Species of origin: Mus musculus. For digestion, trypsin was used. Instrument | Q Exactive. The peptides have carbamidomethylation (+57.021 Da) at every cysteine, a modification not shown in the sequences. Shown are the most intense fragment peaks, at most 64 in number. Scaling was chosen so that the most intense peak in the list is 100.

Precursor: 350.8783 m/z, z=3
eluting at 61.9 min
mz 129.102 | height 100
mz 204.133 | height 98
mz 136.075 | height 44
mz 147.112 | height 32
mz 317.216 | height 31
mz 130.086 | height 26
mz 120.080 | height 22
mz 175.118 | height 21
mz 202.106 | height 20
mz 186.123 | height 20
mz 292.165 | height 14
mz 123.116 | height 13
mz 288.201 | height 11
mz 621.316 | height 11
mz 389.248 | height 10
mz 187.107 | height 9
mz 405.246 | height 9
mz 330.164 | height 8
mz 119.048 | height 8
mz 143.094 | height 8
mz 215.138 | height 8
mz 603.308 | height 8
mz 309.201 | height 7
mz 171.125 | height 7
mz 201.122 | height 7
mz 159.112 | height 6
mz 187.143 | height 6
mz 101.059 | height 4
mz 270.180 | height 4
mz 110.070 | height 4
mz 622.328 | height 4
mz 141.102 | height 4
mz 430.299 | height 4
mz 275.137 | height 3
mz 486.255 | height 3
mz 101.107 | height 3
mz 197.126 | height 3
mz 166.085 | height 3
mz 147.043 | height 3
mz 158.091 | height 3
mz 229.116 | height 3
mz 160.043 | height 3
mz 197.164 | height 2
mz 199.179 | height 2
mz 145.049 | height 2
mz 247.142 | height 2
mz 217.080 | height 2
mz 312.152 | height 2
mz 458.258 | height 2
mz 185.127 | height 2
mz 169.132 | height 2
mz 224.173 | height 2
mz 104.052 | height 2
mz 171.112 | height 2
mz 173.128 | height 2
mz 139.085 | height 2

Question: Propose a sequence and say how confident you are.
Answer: YKITDIIGK, fairly high

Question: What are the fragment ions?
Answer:
147.112	y1
204.133	y2
317.216	y3
159.112	y3(2+)
430.299	y4
292.165	b2
405.246	b3
621.316	b5
129.102	y1-H2O
130.086	y1-NH3
186.123	y2-H2O
187.107	y2-NH3
275.137	b2-NH3
603.308	b5-H2O
171.112	internal IG
187.143	internal IT-CO
197.126	internal IT-H2O
201.122	internal DI-CO
215.138	internal IT
217.080	internal TD
229.116	internal DI
312.152	internal ITD-H2O
330.164	internal ITD
458.258	internal KITD
101.107	immonium K
136.075	immonium Y

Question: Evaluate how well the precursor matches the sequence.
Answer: The error is +0.9 ppm relative to the theoretical m/z of 350.8780.

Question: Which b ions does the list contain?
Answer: b2, b3 and b5.

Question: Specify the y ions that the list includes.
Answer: y1, y2, y3 and y4.

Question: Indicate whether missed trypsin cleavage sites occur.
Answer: The number of missed sites is 1: after K2.